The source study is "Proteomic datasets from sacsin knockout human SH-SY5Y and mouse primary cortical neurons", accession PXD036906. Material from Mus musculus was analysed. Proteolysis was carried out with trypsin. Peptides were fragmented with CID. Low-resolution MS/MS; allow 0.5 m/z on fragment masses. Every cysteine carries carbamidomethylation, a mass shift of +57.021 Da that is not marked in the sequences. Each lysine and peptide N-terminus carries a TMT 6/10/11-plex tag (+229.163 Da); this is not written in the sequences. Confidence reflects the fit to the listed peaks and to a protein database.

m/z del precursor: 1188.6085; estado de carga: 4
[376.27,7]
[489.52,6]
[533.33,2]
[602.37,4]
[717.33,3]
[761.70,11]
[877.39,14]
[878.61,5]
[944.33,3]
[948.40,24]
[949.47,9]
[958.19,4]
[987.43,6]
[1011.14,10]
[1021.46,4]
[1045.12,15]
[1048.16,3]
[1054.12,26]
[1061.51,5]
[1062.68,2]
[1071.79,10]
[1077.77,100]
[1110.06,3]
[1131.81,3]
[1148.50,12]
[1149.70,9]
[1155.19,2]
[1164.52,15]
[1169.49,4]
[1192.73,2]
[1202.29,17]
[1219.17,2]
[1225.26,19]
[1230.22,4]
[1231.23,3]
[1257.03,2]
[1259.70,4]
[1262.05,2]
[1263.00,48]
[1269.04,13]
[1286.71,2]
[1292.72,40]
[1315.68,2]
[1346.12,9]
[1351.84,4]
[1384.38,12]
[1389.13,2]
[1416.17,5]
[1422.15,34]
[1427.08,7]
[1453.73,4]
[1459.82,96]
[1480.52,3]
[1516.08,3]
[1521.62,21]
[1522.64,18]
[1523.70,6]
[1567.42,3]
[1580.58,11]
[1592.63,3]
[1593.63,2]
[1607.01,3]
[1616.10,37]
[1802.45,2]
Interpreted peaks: 1077.77 [b23^3]; 1459.82 [b33^3]; 1263.00 [y21^2]; 1292.72 [b29^3]; 1616.10 [b23^2]; 1422.15 [b32^3]; 1054.12 [b22^3]; 948.40 [y6]; 1521.62 [y11]; 1522.64 [y11 iso1]; 1202.29 [b26^3]; 1045.12 [b23-H3PO4^3]; 877.39 [y5]; 1384.38 [b31^3]; 1148.50 [y8]; 761.70 [y11^2]; 1580.58 [b22^2]; 1071.79 [b23-H2O^3 or b23-NH3^3]; 1011.14 [b21^3]; 1149.70 [y8 iso1]; 949.47 [y6 iso1]; 376.27 [y1]; 1061.51 [y7]; 1259.70 [b29-H3PO4^3]; 602.37 [y3]; 1351.84 [b18^2]; 717.33 [y4]; 1592.63 [y12]; 1593.63 [y12 iso1]; 1802.45 [b26^2]; 1389.13 [b32-H3PO4^3]; 1062.68 [y7 iso1]; 1315.68 [b7]; 533.33 [b3]
First choice: TSDS(+79.97)KEEIKEPESFNAAAQEAEAPYISIACDLIK (50%); alternatively TSDSKEEIKEPES(+79.97)FNAAAQEAEAPYISIACDLIK (35%); alternatively TS(+79.97)DSKEEIKEPESFNAAAQEAEAPYISIACDLIK (10%)
Precursor neutral mass: 4750.405 Da